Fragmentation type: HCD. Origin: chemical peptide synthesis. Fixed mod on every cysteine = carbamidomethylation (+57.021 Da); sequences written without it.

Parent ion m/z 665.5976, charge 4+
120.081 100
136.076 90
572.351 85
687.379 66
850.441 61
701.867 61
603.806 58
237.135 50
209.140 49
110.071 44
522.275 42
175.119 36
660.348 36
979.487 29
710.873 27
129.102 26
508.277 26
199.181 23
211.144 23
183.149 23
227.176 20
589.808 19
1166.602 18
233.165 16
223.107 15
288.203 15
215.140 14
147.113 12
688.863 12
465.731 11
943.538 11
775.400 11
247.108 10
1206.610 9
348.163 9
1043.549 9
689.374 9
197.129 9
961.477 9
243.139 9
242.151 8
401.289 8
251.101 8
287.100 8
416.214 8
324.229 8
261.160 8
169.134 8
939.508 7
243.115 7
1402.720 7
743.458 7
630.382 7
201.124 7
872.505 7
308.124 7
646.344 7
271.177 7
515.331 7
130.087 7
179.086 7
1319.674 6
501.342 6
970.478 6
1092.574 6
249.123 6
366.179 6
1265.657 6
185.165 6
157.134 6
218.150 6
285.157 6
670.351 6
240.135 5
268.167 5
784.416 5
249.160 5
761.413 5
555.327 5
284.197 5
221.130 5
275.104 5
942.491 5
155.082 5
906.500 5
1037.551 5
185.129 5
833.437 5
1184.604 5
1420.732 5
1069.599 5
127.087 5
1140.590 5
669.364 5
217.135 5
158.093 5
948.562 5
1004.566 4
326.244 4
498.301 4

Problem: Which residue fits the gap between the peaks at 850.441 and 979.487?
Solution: A gap of 129.046 fits glutamate (E), residue mass 129.043.

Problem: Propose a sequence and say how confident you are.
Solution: HVEFFRNLYLTFLEYDGNLLR
Posterior probability: 99%

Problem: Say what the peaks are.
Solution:
* 175.119 = y1
* 288.203 = y2
* 401.289 = y3
* 515.331 = y4
* 572.351 = y5
* 687.379 = y6
* 850.441 = y7
* 979.487 = y8
* 1092.574 = y9
* 237.135 = b2
* 366.179 = b3
* 465.731 = b7^2
* 1043.549 = b8
* 522.275 = b8^2
* 1206.610 = b9
* 603.806 = b9^2
* 660.348 = b10^2
* 1420.732 = b11
* 710.873 = b11^2
* 158.093 = y1-17
* 271.177 = y2-17
* 498.301 = y4-17
* 555.327 = y5-17
* 669.364 = y6-18
* 670.351 = y6-17
* 961.477 = y8-18
* 348.163 = b3-18
* 1402.720 = b11-18
* 701.867 = b11-18^2
* 775.400 = b12-18^2
* 209.140 = a2
* 197.129 = int(LT-18)
* 199.181 = int(LL-28)
* 215.140 = int(LT)
* 221.130 = int(TF-28)
* 227.176 = int(LL)
* 233.165 = int(FL-28)
* 249.123 = int(TF)
* 261.160 = int(FL)
* 285.157 = int(GNL)
* 287.100 = int(DGN)
* 110.071 = immonium H
* 120.081 = immonium F
* 136.076 = immonium Y

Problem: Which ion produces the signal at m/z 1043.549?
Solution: m/z 1043.549 is labelled b8, which refers to the first 8 residues (HVEFFRNL), charge 1+.

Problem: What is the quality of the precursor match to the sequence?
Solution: The error is +0.7 ppm relative to the theoretical m/z of 665.5971.